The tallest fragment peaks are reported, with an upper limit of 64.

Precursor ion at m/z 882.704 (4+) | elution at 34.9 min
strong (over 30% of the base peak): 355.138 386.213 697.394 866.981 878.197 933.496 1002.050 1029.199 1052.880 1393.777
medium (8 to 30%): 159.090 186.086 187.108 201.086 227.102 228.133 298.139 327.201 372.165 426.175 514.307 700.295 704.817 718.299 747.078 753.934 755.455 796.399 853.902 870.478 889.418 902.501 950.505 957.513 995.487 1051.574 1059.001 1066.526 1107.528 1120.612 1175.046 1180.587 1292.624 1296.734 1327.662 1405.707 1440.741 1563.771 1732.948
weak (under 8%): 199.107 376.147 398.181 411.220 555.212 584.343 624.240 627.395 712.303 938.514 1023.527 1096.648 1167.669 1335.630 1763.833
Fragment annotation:
y4 386.213
y5 514.307
y6 627.395
y7 755.455
y8 870.478
y10 1096.648
y11 1167.669
y11^2 584.343
y12 1296.734
y13 1393.777
y13^2 697.394
y14^2 753.934
y16 1732.948
y16^2 866.981
y17^2 902.501
y20^2 1002.050
y21^2 1051.574
y22^3 747.078
y27^3 933.496
y30^3 1029.199
y31^3 1052.880
b2 186.086
b3 372.165
b3-17 355.138
b4-17 426.175
b5-17 555.212
b7-18 712.303
b13-18^2 704.817
b17-18^2 853.902
b18-18^2 889.418
b21-18^2 1059.001
b22-18^2 1107.528
parent-18^4 878.197
internal PE-28 199.107
internal AE 201.086
internal PE 227.102
internal VGA 228.133
internal APE 298.139
internal PYD 376.147
internal APEI 411.220
imm W 159.090
Top candidate: QGWAESAPYDAIHVGAAAPEIPEALIDQLKPGGR 0.99
Modifications: none | Formula: C158H243N43O49 | Bond coverage: 19 of 33

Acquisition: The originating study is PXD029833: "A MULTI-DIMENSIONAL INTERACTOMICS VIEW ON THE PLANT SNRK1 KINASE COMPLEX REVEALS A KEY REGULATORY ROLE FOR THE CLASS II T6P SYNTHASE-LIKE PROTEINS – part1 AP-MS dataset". Sample origin: Arabidopsis thaliana. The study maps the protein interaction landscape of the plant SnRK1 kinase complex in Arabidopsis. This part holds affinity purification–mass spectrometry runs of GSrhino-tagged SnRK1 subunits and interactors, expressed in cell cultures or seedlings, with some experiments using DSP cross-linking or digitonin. The proteins underwent trypsin digestion.